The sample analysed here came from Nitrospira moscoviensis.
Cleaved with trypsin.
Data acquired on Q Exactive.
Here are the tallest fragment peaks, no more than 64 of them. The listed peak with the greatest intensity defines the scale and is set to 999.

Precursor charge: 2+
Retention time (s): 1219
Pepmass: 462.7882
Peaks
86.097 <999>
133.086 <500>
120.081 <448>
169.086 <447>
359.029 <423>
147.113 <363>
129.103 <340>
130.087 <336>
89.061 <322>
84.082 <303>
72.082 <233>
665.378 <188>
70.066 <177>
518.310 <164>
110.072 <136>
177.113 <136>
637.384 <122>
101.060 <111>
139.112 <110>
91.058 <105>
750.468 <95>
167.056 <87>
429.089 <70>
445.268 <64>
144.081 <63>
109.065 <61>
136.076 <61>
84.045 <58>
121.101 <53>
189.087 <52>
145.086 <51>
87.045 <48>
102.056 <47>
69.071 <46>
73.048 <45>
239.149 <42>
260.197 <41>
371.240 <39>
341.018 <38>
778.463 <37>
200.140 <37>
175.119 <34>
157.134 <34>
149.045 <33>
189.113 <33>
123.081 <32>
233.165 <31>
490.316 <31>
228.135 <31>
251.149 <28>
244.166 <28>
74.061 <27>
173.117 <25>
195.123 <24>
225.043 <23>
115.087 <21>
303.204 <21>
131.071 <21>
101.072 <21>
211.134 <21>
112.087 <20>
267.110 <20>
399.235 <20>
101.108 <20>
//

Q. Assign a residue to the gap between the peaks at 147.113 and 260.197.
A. The match is leucine or isoleucine (L/I): gap 113.084, residue mass 113.084.

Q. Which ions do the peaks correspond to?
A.
* 147.113 = y_1
* 260.197 = y_2
* 371.240 = b_3
* 518.310 = b_4
* 665.378 = b_5
* 778.463 = b_6
* 129.103 = y_1-H2O
* 130.087 = y_1-NH3
* 490.316 = a_4
* 637.384 = a_5
* 750.468 = a_6
* 74.061 = immonium T
* 84.082 = immonium K-NH3
* 86.097 = immonium L/I
* 101.108 = immonium K
* 112.087 = immonium R-NH3
* 120.081 = immonium F

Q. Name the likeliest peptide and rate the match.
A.
- RLTFFIK	highly likely, 85%
- something else	less likely, 15%

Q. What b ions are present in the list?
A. b3, b4, b5 and b6.

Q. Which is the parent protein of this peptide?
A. Outer membrane protein assembly factor BamA (NITMOv2_3540, A0A0K2GH52), residues 183 to 189.

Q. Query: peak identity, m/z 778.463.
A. That peak, m/z 778.463, is b_6: the first 6 residues (RLTFFI), charge 1+.

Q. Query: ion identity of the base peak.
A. mz=86.097; ion=immonium L/I; description=the immonium ion of leucine or isoleucine